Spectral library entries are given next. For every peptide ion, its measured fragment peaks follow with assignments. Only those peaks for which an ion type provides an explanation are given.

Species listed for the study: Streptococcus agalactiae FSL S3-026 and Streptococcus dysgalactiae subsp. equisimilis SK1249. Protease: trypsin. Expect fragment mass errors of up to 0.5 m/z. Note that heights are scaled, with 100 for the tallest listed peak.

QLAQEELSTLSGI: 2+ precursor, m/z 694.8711
276.1  43 <y3>, 389.3  19 <y4>, 490.3  28 <y5>, 570.4  13 <b5>, 577.4  65 <y6>, 578.4  29 <y6 isotope>, 812.4  63 <b7>, 813.5  28 <b7 isotope>, 899.4  34 <b8>, 900.6  15 <b8 isotope>
1000.5  21 <b9>, 1095.6  14 <b10-H2O>, 1113.6  100 <b10>, 1114.6  51 <b10 isotope>
Probability: 99%